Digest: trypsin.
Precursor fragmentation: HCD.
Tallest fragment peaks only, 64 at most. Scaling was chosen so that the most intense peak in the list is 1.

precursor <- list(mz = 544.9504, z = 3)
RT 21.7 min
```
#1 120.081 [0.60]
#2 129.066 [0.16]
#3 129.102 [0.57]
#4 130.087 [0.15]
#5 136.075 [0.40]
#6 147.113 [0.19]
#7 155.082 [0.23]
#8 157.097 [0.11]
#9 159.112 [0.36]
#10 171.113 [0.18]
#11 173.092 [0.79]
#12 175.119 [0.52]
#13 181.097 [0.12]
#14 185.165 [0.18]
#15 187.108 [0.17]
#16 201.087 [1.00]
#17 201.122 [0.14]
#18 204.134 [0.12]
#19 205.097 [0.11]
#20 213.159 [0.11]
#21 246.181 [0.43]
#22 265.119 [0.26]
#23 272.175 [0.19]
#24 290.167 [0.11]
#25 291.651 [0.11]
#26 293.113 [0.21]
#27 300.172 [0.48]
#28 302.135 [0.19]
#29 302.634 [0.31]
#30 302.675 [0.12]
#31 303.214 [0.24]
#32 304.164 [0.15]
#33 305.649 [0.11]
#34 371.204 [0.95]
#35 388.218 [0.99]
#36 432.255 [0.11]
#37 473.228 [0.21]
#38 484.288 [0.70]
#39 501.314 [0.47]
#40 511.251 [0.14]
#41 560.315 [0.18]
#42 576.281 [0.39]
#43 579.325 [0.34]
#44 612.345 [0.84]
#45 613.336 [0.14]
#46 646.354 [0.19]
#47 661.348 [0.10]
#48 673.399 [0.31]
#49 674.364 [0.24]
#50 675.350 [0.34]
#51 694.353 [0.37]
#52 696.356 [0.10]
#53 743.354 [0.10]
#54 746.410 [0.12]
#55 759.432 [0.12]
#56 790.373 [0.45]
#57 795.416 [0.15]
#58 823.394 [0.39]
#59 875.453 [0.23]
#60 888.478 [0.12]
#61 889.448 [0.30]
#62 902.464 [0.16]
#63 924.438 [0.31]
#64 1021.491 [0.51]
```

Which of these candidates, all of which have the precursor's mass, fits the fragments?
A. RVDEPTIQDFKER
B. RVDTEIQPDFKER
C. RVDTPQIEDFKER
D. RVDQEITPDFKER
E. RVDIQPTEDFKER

RVDIQPTEDFKER, labeled E. The b and y ions that match come to 7 for A, 7 for B, 8 for C, 7 for D and 13 for E.

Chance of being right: 99%
Matched peaks: y1 175.119 | y2 304.164 | y3 432.255 | y4 579.325 | y4²⁺ 290.167 | y5 694.353 | y6 823.394 | y7 924.438 | y8 1021.491 | y8²⁺ 511.251 | b3 371.204 | b4 484.288 | b5 612.345 | b2-NH3²⁺ 120.081
Another precursor seems to contribute: AEVDVGMPSGK (2+, m/z 545.27): y1 147.113 | b2 201.087 | y2 204.134 | y4 388.218 | y6 576.281 | y7 675.350 | y8 790.373 | y9 889.448